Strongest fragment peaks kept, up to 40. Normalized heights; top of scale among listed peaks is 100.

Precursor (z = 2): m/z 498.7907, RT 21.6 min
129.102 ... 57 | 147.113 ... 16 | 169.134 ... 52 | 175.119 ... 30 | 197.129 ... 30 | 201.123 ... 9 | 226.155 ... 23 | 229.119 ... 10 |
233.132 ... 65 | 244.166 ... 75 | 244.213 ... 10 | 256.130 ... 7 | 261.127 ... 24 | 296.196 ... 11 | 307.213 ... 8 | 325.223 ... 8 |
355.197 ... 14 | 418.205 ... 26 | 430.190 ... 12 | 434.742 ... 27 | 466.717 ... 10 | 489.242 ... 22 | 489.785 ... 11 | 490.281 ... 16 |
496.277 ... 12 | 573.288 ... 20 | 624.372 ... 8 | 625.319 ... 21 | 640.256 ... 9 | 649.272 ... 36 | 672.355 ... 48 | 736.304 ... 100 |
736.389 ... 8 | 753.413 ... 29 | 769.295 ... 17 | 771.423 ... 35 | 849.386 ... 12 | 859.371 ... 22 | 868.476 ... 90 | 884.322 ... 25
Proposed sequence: KPVVAEEPK
Probability correct: 99%
Mods: none | Chemical formula: C45H77N11O14 | Bond coverage: 7 of 8 | Precursor neutral mass: 995.567 Da
Assignments:
129.102 ... 57 y1-18 | 147.113 ... 16 y1 | 169.134 ... 52 int(PV-28) | 175.119 ... 30 unassigned | 197.129 ... 30 int(PV) | 201.123 ... 9 unassigned | 226.155 ... 23 b2 | 229.119 ... 10 unassigned |
233.132 ... 65 unassigned | 244.166 ... 75 y2 | 244.213 ... 10 unassigned | 256.130 ... 7 unassigned | 261.127 ... 24 unassigned | 296.196 ... 11 int(PVV) | 307.213 ... 8 b3-18 | 325.223 ... 8 b3 |
355.197 ... 14 y3-18 | 418.205 ... 26 unassigned | 430.190 ... 12 unassigned | 434.742 ... 27 y8(2+) | 466.717 ... 10 unassigned | 489.242 ... 22 unassigned | 489.785 ... 11 precursor-18(2+) | 490.281 ... 16 precursor-17(2+) |
496.277 ... 12 int(PVVAE) | 573.288 ... 20 y5 | 624.372 ... 8 b6 | 625.319 ... 21 int(PVVAEE) | 640.256 ... 9 unassigned | 649.272 ... 36 unassigned | 672.355 ... 48 y6 | 736.304 ... 100 unassigned |
736.389 ... 8 b7-17 | 753.413 ... 29 b7 | 769.295 ... 17 unassigned | 771.423 ... 35 y7 | 849.386 ... 12 unassigned | 859.371 ... 22 unassigned | 868.476 ... 90 y8 | 884.322 ... 25 unassigned

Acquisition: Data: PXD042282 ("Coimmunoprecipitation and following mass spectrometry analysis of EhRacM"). The material is from Entamoeba histolytica HM-1:IMSS. Sample details: strain: HM-1:IMSS; material: trophozoites; genotype: empty vector (pEhEx-HA mock); treatment: DSP crosslinking; medium: BIS medium; extract: anti-HA co-immunoprecipitation eluate. Proteins were digested with trypsin. These spectra were measured on Orbitrap Fusion Lumos.